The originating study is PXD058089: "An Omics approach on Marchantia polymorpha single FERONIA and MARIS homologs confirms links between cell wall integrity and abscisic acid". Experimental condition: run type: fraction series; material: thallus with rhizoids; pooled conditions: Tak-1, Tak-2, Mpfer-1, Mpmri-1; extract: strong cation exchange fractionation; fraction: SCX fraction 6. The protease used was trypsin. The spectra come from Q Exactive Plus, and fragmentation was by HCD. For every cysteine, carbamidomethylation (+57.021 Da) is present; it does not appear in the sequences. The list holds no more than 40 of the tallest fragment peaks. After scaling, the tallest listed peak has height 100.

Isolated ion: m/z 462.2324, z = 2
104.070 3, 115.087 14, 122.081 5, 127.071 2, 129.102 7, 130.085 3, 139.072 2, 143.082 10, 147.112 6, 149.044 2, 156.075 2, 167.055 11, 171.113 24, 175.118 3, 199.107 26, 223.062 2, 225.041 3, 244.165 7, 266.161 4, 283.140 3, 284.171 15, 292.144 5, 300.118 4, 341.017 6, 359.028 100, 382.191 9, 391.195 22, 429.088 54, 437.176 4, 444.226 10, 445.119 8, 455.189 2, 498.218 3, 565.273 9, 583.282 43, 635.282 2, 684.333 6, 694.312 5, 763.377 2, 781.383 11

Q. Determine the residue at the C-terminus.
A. K (lysine).

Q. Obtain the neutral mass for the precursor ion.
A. Using (m/z − 1.00728) × 2, the mass is 922.450 Da.

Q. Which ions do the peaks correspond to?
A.
147.112 y1 +K
284.171 y2 +H
583.282 y5 +PSN(+0.98)
292.144 y5(2+)
684.333 y6 +T
781.383 y7 +P
391.195 y7(2+)
143.082 b2 +AA
129.102 y1-H2O
130.085 y1-NH3
266.161 y2-H2O
565.273 y5-H2O
283.140 y5-H2O(2+)
763.377 y7-H2O
382.191 y7-H2O(2+)
115.087 a2
300.118 internal-PSN(+0.98)
437.176 internal-PSN(+0.98)H
498.218 internal-PTPSN(+0.98)

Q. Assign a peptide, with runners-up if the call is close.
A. AAPTPSN(+0.98)HK (probable, 95%)